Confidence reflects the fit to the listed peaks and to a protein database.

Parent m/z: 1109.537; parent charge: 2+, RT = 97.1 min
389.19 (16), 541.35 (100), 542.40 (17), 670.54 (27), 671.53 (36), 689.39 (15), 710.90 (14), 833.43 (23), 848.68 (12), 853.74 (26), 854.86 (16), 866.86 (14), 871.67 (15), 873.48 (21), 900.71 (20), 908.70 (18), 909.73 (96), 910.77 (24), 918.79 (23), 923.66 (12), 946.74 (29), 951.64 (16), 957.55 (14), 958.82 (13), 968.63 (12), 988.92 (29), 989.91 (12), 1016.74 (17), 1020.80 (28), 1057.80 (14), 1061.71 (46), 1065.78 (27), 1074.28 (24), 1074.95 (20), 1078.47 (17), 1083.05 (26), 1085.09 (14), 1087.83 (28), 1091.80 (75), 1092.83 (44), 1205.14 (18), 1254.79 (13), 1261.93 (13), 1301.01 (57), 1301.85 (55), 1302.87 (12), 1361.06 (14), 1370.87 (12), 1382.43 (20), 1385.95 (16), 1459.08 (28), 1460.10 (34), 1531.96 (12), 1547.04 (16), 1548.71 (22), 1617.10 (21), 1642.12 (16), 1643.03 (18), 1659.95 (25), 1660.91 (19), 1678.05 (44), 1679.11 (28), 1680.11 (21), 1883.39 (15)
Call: E(me)LGC(cam)GAASGTPSGILYEPPAEK (very low)
Peak identities: {"y5": 541.35, "y5 13C": 542.40, "y6": 670.54, "y7": 833.43, "b10-H2O": 900.71, "b10": 918.79, "y8": 946.74, "b14-H2O": 1254.79, "y12": 1301.01, "y12 13C": 1301.85, "b15": 1385.95, "y14": 1459.08, "y16": 1617.10, "b17-H2O": 1659.95, "b17-H2O 13C": 1660.91, "b17": 1678.05, "b17 13C": 1679.11}

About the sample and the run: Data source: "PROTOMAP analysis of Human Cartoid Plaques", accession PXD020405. Sample organism: Homo sapiens. 100 µg protein extract separated on 10% SDS-PAGE; each lane cut into 22 bands, in-gel trypsin digestion; label-free LC-MS/MS on LTQ or LTQ Orbitrap Velos. Conditions of this sample: material: carotid atherosclerotic plaque tissue; clinical group: carotid atherosclerosis; method: SDS-PAGE in-gel tryptic digest, label-free LC-MS/MS; fraction: gel band 13. Protease: trypsin. The data were collected using CID fragmentation. Fragments were measured at unit resolution, so match them within 0.5 m/z.